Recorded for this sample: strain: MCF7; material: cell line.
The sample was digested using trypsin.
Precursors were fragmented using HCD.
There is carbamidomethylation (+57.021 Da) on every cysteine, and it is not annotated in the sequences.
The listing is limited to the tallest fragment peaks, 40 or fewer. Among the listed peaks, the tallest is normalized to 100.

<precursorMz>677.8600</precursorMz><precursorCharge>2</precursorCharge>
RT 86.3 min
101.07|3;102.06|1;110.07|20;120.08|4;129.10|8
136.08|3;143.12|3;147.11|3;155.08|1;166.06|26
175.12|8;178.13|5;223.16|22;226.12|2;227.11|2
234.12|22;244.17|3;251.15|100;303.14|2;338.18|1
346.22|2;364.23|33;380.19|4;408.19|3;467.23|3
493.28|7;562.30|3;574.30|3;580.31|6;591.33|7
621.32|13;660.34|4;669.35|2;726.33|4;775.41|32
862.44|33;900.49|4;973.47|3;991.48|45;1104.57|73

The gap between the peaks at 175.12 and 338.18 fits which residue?
The distance between the peaks is 163.06, which fits the residue mass of tyrosine (Y), 163.06.

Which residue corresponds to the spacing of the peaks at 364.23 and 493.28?
Gap of 129.05 observed, consistent with residue mass 129.04 for glutamate (E).

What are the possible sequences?
1) LHLESPSPGVYR, probability 99%

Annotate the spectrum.
102.06 → imm E
110.07 → imm H
136.08 → imm Y
155.08 → int(PG)
175.12 → y1
223.16 → a2
251.15 → b2
338.18 → y2
346.22 → b3-H2O
364.23 → b3
380.19 → int(HLE)
467.23 → int(HLES)
493.28 → b4
562.30 → b5-H2O
574.30 → y5-NH3
580.31 → b5
591.33 → y5
621.32 → y11^2+
669.35 → prec-NH3^2+
775.41 → y7
862.44 → y8
973.47 → y9-H2O
991.48 → y9
1104.57 → y10

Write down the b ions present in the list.
b2, b3, b4 and b5.